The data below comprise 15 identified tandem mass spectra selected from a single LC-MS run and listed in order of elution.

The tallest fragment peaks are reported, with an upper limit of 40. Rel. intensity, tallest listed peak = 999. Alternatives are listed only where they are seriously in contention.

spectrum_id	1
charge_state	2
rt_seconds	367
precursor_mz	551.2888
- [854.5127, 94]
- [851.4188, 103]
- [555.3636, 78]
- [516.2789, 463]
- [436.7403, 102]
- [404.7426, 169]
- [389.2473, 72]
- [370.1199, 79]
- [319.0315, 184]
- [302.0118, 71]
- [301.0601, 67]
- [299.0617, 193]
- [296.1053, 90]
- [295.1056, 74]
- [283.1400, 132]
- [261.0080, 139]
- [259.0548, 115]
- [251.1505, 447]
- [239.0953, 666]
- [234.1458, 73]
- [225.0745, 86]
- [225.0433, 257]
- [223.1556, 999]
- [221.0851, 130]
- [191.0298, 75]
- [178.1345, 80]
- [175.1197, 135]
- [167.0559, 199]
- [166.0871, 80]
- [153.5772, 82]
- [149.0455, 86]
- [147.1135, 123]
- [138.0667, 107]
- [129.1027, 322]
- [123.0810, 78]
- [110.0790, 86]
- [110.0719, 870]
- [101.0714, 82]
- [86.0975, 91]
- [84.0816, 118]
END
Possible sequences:
1. HIYATPGQSK - fairly confident, 90%
Bond coverage: 4 of 9
Peak labels: [(147.1135, "y1"), (234.1458, "y2"), (516.2789, "y5"), (851.4188, "y8"), (251.1505, "b2"), (129.1027, "y1-H2O"), (223.1556, "a2"), (283.1400, "internal PGQ"), (84.0816, "imm K-NH3"), (86.0975, "imm L/I"), (101.0714, "imm Q"), (110.0719, "imm H")]

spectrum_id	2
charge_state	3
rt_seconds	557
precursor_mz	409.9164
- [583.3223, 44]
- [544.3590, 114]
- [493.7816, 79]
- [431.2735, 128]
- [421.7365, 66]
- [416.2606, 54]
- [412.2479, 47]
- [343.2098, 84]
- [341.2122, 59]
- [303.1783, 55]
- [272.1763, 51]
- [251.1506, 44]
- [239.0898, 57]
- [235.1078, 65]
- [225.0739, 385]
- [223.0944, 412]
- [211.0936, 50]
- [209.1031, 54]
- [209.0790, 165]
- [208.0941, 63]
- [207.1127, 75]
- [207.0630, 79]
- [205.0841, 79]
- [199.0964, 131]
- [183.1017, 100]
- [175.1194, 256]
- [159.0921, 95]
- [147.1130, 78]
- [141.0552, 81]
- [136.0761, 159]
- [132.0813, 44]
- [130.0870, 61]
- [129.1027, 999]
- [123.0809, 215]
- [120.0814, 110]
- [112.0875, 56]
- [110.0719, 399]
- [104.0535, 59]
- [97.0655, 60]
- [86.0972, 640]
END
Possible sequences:
1. LKYAAHLAGRK - confident, 99%
Bond coverage: 6 of 10
Peak labels: [(147.1130, "y1"), (431.2735, "y4"), (544.3590, "y5"), (341.2122, "y6^2"), (412.2479, "y8^2"), (493.7816, "y9^2"), (129.1027, "y1-H2O"), (130.0870, "y1-NH3"), (343.2098, "y3-NH3"), (86.0972, "imm L/I"), (110.0719, "imm H"), (112.0875, "imm R-NH3"), (136.0761, "imm Y")]

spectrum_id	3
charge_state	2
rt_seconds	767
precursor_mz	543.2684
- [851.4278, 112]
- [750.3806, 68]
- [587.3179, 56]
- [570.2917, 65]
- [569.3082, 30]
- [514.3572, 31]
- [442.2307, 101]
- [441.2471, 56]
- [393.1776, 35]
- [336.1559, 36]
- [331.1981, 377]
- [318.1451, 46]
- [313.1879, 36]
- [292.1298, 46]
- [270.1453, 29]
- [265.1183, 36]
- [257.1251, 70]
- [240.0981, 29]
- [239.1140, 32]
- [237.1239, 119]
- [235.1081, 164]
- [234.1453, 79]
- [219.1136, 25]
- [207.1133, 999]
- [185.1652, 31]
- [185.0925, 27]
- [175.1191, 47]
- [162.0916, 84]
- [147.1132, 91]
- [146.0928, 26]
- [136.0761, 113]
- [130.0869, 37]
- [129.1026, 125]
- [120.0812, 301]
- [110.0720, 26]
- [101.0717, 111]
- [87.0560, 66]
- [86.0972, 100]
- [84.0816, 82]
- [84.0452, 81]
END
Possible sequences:
1. SFTYQQPSK - confident, 99%
Bond coverage: 6 of 8
Peak labels: [(147.1132, "y1"), (234.1453, "y2"), (331.1981, "y3"), (587.3179, "y5"), (750.3806, "y6"), (851.4278, "y7"), (235.1081, "b2"), (336.1559, "b3"), (129.1026, "y1-H2O"), (130.0869, "y1-NH3"), (313.1879, "y3-H2O"), (441.2471, "y4-H2O"), (442.2307, "y4-NH3"), (569.3082, "y5-H2O"), (570.2917, "y5-NH3"), (318.1451, "b3-H2O"), (207.1133, "a2"), (185.0925, "internal PS"), (237.1239, "internal TY-CO"), (257.1251, "internal QQ"), (265.1183, "internal TY"), (292.1298, "internal YQ"), (393.1776, "internal TYQ"), (84.0452, "imm Q-NH3"), (84.0816, "imm K-NH3"), (101.0717, "imm Q"), (120.0812, "imm F"), (136.0761, "imm Y")]

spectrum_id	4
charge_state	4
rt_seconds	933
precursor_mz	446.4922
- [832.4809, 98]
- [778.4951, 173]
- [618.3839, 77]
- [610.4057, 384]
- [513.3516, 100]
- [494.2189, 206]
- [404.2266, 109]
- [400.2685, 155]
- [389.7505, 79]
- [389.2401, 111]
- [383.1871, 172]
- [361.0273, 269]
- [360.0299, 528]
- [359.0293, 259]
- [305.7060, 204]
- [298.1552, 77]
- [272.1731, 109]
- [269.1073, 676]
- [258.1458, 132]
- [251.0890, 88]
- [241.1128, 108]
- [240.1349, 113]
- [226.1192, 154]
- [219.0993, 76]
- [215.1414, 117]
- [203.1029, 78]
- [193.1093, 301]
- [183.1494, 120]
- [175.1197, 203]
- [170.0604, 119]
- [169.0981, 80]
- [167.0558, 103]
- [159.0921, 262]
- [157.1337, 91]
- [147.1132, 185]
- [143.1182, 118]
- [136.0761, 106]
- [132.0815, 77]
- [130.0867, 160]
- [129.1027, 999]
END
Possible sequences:
1. HMPQVTEKDVTKLEK - fairly confident, 90%
Bond coverage: 6 of 14
Peak labels: [(147.1132, "y1"), (389.2401, "y3"), (618.3839, "y5"), (832.4809, "y7"), (269.1073, "b2"), (494.2189, "b4"), (129.1027, "y1-H2O"), (130.0867, "y1-NH3"), (258.1458, "y2-H2O"), (241.1128, "a2")]
Probable second peptide in the scan: WKELPAPIKPR/3 at m/z 445.60, with y1 175.1197, y2 272.1731, y3 400.2685, y4 513.3516, y5 610.4057, y7 778.4951

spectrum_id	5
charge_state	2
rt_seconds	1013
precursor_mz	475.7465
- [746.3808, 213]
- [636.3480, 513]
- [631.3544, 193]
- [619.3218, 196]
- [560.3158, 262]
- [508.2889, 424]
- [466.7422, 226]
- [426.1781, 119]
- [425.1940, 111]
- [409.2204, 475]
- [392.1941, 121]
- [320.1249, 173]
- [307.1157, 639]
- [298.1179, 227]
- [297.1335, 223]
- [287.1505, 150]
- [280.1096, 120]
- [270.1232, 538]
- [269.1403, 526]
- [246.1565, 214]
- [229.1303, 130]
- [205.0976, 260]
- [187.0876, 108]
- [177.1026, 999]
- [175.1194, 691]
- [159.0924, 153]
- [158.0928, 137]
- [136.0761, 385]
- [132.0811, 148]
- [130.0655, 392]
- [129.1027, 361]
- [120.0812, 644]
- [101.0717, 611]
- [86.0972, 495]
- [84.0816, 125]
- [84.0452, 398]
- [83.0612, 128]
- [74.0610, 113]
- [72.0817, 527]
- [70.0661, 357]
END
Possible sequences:
1. QWQVYAR - confident, 99%
Bond coverage: 5 of 6
Peak labels: [(175.1194, "y1"), (246.1565, "y2"), (409.2204, "y3"), (508.2889, "y4"), (636.3480, "y5"), (158.0928, "y1-NH3"), (229.1303, "y2-NH3"), (392.1941, "y3-NH3"), (619.3218, "y5-NH3"), (297.1335, "b2-H2O"), (298.1179, "b2-NH3"), (425.1940, "b3-H2O"), (426.1781, "b3-NH3"), (101.0717, "a1"), (287.1505, "a2"), (466.7422, "prec-H2O^2"), (72.0817, "imm V"), (84.0452, "imm Q-NH3"), (136.0761, "imm Y"), (159.0924, "imm W")]

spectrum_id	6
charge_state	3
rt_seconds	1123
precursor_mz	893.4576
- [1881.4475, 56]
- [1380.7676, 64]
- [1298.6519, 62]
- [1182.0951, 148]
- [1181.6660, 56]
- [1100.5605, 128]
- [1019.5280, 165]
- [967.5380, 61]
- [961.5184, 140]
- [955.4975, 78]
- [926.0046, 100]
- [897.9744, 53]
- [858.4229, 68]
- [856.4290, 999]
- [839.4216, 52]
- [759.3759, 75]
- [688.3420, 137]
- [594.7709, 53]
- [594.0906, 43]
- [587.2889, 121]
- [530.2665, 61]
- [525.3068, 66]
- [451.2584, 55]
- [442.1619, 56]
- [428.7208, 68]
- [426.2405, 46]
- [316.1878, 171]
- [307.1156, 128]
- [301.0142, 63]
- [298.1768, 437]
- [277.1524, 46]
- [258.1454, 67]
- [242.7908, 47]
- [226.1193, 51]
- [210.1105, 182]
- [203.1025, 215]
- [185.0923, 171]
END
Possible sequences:
1. TTIYYDAGTGRVPAKEVPATGPSGGGR - fairly confident, 90%
Bond coverage: 12 of 26
Peak labels: [(530.2665, "y6"), (587.2889, "y7"), (688.3420, "y8"), (759.3759, "y9"), (856.4290, "y10"), (428.7208, "y10^2"), (955.4975, "y11"), (926.0046, "y20^2"), (961.5184, "y21^2"), (1100.5605, "y23^2"), (1182.0951, "y24^2"), (203.1025, "b2"), (316.1878, "b3"), (1298.6519, "b12"), (185.0923, "b2-H2O"), (298.1768, "b3-H2O"), (258.1454, "internal KE"), (442.1619, "internal YYD"), (525.3068, "internal PAKEV")]

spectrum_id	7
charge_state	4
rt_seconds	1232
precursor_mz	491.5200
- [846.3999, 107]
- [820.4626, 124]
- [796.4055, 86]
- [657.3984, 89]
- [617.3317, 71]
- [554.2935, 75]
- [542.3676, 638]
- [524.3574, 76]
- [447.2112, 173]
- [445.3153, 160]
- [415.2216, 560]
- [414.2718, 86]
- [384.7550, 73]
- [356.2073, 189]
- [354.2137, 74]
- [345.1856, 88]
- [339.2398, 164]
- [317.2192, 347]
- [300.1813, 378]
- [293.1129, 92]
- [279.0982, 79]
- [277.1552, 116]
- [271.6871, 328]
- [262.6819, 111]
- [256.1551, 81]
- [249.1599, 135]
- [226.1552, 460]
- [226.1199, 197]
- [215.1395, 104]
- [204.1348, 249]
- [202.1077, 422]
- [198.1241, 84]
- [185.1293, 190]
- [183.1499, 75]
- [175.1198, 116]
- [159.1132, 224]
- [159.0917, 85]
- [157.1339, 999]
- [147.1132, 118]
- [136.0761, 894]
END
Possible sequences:
1. AIPQKEAYELYDPKIGK - confident, 99%
Bond coverage: 8 of 16
Peak labels: [(147.1132, "y1"), (204.1348, "y2"), (317.2192, "y3"), (159.1132, "y3^2"), (445.3153, "y4"), (542.3676, "y5"), (271.6871, "y5^2"), (657.3984, "y6"), (820.4626, "y7"), (185.1293, "b2"), (157.1339, "a2"), (198.1241, "internal PQ-CO"), (226.1199, "internal PQ"), (226.1552, "internal PK"), (249.1599, "internal LY-CO"), (277.1552, "internal LY"), (279.0982, "internal YD"), (293.1129, "internal YE"), (339.2398, "internal PKI"), (354.2137, "internal PQK"), (554.2935, "internal PQKEA"), (136.0761, "imm Y")]

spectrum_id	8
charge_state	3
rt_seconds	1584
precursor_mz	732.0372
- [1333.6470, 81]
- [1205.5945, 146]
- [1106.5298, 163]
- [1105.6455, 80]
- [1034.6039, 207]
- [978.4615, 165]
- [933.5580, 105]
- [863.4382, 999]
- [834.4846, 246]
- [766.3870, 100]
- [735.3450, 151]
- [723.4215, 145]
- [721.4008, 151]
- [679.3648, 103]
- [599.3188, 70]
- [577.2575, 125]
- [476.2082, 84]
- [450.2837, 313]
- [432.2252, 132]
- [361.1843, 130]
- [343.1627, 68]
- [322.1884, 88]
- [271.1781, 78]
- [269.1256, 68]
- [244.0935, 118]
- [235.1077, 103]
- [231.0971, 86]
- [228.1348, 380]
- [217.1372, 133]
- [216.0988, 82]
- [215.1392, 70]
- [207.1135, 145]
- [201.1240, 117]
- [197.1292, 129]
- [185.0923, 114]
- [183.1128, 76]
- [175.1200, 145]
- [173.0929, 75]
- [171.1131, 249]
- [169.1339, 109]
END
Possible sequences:
1. GIGATGGFSLQVQDPSGGDFRK - fairly confident, 90%
Bond coverage: 9 of 21
Peak labels: [(450.2837, "y3"), (766.3870, "y7"), (863.4382, "y8"), (432.2252, "y8^2"), (978.4615, "y9"), (1106.5298, "y10"), (1205.5945, "y11"), (1333.6470, "y12"), (171.1131, "b2"), (228.1348, "b3"), (173.0929, "internal AT"), (183.1128, "internal SL-H2O"), (185.0923, "internal PS"), (201.1240, "internal SL"), (207.1135, "internal FS-CO"), (216.0988, "internal TGG"), (235.1077, "internal FS"), (244.0935, "internal QD"), (343.1627, "internal VQD")]

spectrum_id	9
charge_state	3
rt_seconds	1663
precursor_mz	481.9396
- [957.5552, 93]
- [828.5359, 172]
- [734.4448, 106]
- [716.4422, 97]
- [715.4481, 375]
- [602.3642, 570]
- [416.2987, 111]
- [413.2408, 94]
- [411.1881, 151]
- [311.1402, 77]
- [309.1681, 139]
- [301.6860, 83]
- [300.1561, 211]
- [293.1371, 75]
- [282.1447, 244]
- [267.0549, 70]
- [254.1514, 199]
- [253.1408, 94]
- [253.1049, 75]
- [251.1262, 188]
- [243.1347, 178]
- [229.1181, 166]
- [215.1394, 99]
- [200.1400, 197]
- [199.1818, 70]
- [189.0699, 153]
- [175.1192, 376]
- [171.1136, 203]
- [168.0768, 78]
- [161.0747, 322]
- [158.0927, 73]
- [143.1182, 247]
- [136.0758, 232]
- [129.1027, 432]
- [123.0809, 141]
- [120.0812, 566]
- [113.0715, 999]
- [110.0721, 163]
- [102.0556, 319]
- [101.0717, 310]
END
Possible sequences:
1. GMQGLELLGEIKR - confident, 99%
Bond coverage: 6 of 12
Peak labels: [(175.1192, "y1"), (416.2987, "y3"), (602.3642, "y5"), (301.6860, "y5^2"), (715.4481, "y6"), (828.5359, "y7"), (189.0699, "b2"), (158.0927, "y1-NH3"), (200.1400, "y3-NH3^2"), (161.0747, "a2"), (282.1447, "internal GLE-H2O"), (300.1561, "internal GLE"), (413.2408, "internal GLEL"), (101.0717, "imm Q"), (102.0556, "imm E")]

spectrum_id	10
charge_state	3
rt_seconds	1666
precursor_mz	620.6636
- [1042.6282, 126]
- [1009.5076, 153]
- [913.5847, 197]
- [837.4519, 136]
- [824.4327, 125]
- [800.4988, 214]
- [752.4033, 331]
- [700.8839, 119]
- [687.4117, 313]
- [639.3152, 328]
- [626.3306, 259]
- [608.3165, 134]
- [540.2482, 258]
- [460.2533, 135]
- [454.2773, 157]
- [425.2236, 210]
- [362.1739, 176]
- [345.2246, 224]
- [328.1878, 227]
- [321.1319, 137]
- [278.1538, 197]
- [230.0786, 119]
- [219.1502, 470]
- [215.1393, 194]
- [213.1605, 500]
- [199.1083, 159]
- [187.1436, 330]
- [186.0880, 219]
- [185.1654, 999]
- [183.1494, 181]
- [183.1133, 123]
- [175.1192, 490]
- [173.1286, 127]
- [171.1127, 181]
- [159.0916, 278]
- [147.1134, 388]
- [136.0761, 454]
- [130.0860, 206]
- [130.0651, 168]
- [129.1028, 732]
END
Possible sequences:
1. GDVRPTPTGQVIVDFMK - confident, 99%
Bond coverage: 9 of 16
Peak labels: [(147.1134, "y1"), (278.1538, "y2"), (425.2236, "y3"), (540.2482, "y4"), (639.3152, "y5"), (752.4033, "y6"), (626.3306, "b6"), (824.4327, "b8"), (1009.5076, "b10"), (129.1028, "y1-H2O"), (130.0860, "y1-NH3"), (608.3165, "b6-H2O"), (328.1878, "internal IVD"), (362.1739, "internal VDF"), (454.2773, "internal VRPT")]
Probable second peptide in the scan: IVFVDNQELIVKDAVR/3 at m/z 620.02, with y1 175.1192, b2 213.1605, y3 345.2246, y4 460.2533, y6 687.4117, y7 800.4988, y8 913.5847, y9 1042.6282

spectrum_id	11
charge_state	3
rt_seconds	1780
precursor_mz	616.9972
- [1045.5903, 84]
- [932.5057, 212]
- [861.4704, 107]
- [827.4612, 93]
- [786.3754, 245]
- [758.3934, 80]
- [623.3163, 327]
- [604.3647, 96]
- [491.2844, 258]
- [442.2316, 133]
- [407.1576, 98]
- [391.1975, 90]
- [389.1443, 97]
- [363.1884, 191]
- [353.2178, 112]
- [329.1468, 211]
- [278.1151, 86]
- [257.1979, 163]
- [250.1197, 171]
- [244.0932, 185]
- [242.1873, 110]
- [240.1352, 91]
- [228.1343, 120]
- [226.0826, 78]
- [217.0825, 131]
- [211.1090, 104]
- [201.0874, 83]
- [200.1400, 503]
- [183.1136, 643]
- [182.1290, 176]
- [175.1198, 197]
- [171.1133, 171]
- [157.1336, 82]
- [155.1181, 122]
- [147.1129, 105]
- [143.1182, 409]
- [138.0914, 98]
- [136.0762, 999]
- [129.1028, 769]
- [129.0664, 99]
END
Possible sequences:
1. QVGLENYLAEQIKKES - fairly confident, 90%
Bond coverage: 7 of 15
Peak labels: [(363.1884, "y3"), (491.2844, "y4"), (604.3647, "y5"), (861.4704, "y7"), (932.5057, "y8"), (1045.5903, "y9"), (228.1343, "b2"), (217.0825, "y2-H2O"), (211.1090, "b2-NH3"), (623.3163, "b6-H2O"), (786.3754, "b7-H2O"), (200.1400, "a2"), (143.1182, "internal GL-CO"), (171.1133, "internal GL"), (201.0874, "internal AE"), (226.0826, "internal EN-H2O"), (242.1873, "internal IK"), (244.0932, "internal EN"), (250.1197, "internal NY-CO"), (257.1979, "internal KK"), (278.1151, "internal NY"), (329.1468, "internal AEQ"), (389.1443, "internal ENY-H2O"), (391.1975, "internal NYL"), (407.1576, "internal ENY"), (442.2316, "internal LAEQ"), (136.0762, "imm Y")]

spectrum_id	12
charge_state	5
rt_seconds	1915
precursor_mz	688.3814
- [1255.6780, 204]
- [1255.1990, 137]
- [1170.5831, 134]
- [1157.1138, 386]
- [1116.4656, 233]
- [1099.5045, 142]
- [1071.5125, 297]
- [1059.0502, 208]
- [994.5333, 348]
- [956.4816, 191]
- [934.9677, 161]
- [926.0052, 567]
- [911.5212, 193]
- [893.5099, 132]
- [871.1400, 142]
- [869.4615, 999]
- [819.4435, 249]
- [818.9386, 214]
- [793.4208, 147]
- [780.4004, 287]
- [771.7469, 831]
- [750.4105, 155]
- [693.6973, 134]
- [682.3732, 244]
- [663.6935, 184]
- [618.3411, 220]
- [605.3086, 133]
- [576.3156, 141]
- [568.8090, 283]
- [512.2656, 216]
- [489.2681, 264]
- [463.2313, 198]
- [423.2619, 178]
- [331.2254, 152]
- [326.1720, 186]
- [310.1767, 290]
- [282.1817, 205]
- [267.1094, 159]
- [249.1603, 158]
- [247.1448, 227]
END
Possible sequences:
1. EVVISATKTPVPVEHLTSSVQVITGEYIERR - fairly confident, 90%
Bond coverage: 11 of 30
Peak labels: [(331.2254, "y2"), (512.2656, "y8^2"), (568.8090, "y9^2"), (618.3411, "y10^2"), (682.3732, "y11^2"), (818.9386, "y14^2"), (869.4615, "y15^2"), (926.0052, "y16^2"), (994.5333, "y17^2"), (1059.0502, "y18^2"), (1157.1138, "y20^2"), (771.7469, "y20^3"), (310.1767, "b3-H2O"), (423.2619, "b4-H2O"), (911.5212, "b9-H2O"), (267.1094, "internal EH"), (326.1720, "internal PVE"), (463.2313, "internal PVEH"), (576.3156, "internal PVEHL"), (819.4435, "y14^2 isotope")]
Probable second peptide in the scan: HKLEDMVKDSEEHVDYFETQLR/4 at m/z 687.83, with y6 793.4208, y7 956.4816, y8 1071.5125, y9 1170.5831

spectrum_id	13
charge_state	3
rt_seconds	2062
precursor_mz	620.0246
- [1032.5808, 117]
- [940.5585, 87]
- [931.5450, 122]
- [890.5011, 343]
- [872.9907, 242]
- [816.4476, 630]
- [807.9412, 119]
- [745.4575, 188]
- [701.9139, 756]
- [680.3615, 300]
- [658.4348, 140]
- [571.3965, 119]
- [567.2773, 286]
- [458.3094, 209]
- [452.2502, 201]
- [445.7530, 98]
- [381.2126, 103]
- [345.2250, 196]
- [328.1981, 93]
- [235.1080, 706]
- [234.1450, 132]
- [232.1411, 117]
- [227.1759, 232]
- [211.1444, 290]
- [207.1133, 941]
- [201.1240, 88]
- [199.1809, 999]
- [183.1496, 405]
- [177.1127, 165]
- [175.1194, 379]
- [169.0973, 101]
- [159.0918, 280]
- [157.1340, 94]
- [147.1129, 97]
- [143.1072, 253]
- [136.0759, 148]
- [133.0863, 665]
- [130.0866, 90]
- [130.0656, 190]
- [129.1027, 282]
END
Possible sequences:
1. IINDTRLTWSSLILGR - confident, 99%
Bond coverage: 11 of 15
Peak labels: [(175.1194, "y1"), (232.1411, "y2"), (345.2250, "y3"), (458.3094, "y4"), (571.3965, "y5"), (745.4575, "y7"), (931.5450, "y8"), (1032.5808, "y9"), (701.9139, "y12^2"), (816.4476, "y14^2"), (872.9907, "y15^2"), (227.1759, "b2"), (328.1981, "y3-NH3"), (807.9412, "y14-NH3^2"), (199.1809, "a2"), (201.1240, "internal SL"), (159.0918, "imm W")]

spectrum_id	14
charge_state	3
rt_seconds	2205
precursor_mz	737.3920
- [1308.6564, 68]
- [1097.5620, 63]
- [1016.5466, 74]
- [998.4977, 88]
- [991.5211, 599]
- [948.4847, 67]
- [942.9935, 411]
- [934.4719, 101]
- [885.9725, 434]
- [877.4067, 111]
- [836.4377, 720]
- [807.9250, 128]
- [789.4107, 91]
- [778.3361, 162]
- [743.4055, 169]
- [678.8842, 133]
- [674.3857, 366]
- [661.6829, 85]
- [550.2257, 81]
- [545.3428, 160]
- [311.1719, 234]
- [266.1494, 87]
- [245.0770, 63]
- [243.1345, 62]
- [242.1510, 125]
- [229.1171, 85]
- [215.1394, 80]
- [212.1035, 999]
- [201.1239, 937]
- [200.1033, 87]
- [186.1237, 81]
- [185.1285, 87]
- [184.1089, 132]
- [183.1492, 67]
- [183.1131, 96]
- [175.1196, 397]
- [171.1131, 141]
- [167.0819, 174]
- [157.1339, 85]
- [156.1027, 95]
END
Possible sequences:
1. DIPNVGEEALRNLDESGIIR - fairly confident, 90%
Bond coverage: 13 of 19
Peak labels: [(175.1196, "y1"), (545.3428, "y5"), (674.3857, "y6"), (789.4107, "y7"), (1016.5466, "y9"), (678.8842, "y12^2"), (743.4055, "y13^2"), (807.9250, "y14^2"), (836.4377, "y15^2"), (885.9725, "y16^2"), (942.9935, "y17^2"), (991.5211, "y18^2"), (229.1171, "b2"), (1308.6564, "b12"), (934.4719, "y17-NH3^2"), (201.1239, "a2"), (157.1339, "internal AL-CO"), (171.1131, "internal GI"), (184.1089, "internal PN-CO"), (185.1285, "internal AL"), (212.1035, "internal PN"), (245.0770, "internal DE"), (311.1719, "internal PNV")]

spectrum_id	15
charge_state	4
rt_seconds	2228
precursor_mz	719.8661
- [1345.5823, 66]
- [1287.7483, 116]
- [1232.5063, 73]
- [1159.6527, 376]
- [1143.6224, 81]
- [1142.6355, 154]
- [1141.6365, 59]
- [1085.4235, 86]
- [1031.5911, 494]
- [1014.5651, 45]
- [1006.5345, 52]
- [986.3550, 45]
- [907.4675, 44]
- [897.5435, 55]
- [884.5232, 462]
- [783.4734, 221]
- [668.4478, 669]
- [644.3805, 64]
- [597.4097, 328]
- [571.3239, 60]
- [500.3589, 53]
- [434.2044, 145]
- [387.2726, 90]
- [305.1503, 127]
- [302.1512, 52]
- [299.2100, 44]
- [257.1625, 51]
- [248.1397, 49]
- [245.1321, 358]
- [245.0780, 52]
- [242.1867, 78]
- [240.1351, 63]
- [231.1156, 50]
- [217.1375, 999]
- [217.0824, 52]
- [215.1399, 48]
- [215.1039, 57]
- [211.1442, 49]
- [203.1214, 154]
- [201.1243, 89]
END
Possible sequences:
1. IMVDENM[Oxidation]HDIDFLKQFTDAPILVR - fairly confident, 90%
Bond coverage: 10 of 23
Peak labels: [(387.2726, "y3"), (500.3589, "y4"), (597.4097, "y5"), (299.2100, "y5^2"), (668.4478, "y6"), (783.4734, "y7"), (884.5232, "y8"), (1031.5911, "y9"), (1159.6527, "y10"), (1287.7483, "y11"), (644.3805, "y11^2"), (245.1321, "b2"), (257.1625, "y2-NH3"), (1141.6365, "y10-H2O"), (571.3239, "y10-H2O^2"), (217.1375, "a2"), (203.1214, "internal MV-CO"), (211.1442, "internal PI"), (215.1039, "internal VD"), (217.0824, "internal TD"), (231.1156, "internal MV"), (242.1867, "internal LK"), (245.0780, "internal DE")]

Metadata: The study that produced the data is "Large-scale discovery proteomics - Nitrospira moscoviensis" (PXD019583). The sample was taken from Nitrospira moscoviensis. The protein sample was treated with trypsin for digestion. MS used: Q Exactive.